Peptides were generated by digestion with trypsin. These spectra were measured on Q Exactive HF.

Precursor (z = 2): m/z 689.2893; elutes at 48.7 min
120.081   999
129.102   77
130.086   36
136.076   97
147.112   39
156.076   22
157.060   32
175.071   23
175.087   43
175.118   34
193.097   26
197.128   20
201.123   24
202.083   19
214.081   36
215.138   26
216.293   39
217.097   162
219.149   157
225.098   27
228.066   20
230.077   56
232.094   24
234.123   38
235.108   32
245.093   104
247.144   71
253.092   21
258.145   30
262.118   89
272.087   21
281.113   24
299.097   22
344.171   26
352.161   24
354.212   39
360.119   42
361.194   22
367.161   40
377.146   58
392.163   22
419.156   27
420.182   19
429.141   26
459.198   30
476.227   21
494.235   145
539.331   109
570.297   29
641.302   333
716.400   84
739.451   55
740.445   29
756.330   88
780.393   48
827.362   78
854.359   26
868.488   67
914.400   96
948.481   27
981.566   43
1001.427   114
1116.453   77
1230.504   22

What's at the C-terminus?
F, that is, phenylalanine.

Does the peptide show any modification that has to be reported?
Negative.

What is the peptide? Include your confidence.
FNDSSADFGRDF
Probability: 99%
Lower-ranked matches: none

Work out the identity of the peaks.
281.113 → y2
494.235 → y4
641.302 → y5
756.330 → y6
827.362 → y7
914.400 → y8
1001.427 → y9
1116.453 → y10
1230.504 → y11
262.118 → b2
377.146 → b3
420.182 → y3-NH3
476.227 → y4-H2O
245.093 → b2-NH3
360.119 → b3-NH3
234.123 → a2
157.060 → int SS-H2O
175.071 → int SS
202.083 → int ND-CO
230.077 → int ND
120.081 → immonium F

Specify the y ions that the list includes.
y2, y4, y5, y6, y7, y8, y9, y10 and y11.

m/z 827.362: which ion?
The ion observed at m/z 827.362 is y7. It represents the last 7 residues (ADFGRDF), charge 1+.

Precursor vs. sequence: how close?
theoretical_mz=689.2889; error=+0.5 ppm.